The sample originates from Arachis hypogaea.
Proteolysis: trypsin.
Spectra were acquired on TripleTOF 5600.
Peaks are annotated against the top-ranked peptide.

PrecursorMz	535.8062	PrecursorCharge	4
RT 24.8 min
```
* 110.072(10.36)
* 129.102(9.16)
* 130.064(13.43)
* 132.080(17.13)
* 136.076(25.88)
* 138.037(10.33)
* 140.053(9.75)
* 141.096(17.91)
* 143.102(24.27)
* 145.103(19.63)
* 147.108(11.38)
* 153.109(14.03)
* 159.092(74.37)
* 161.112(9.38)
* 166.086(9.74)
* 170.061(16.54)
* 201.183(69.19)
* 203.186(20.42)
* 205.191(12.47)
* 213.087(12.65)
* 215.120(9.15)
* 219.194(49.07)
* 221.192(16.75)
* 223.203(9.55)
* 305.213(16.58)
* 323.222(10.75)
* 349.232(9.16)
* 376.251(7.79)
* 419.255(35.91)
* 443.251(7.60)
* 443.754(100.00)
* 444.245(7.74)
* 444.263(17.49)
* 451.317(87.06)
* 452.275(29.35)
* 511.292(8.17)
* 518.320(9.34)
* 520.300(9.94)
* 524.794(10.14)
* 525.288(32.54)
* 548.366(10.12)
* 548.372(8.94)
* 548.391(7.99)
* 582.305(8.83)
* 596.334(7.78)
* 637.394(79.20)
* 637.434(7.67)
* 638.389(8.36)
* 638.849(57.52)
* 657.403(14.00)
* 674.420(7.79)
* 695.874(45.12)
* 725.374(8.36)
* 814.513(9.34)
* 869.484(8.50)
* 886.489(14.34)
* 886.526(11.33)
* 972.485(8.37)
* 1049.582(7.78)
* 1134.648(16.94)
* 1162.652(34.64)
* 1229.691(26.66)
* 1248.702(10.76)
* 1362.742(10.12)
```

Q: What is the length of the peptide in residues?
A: 12 residues in total.

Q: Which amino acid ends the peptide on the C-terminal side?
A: K, lysine.

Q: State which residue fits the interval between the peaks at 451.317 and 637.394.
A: The gap is 186.077, which matches tryptophan (W), residue mass 186.079.

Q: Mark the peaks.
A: [(136.076, "immonium Y"), (159.092, "immonium W"), (213.087, "int PD"), (305.213, "tag ion"), (419.255, "b1"), (443.754, "b5^2"), (451.317, "y1"), (518.320, "b2"), (525.288, "b6^2"), (637.394, "y2"), (638.849, "b8^2"), (657.403, "b3-NH3"), (674.420, "b3"), (695.874, "b9^2"), (725.374, "y9-NH3^2"), (869.484, "b5-NH3"), (886.489, "b5"), (1049.582, "b6"), (1134.648, "a7"), (1162.652, "b7")]

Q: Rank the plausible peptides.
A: (+304.21)-NVRPDYLNNIWK(+304.21), high

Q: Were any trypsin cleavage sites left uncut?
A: No missed sites.

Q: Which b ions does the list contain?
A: b1, b2, b3, b5, b6, b7, b8 and b9.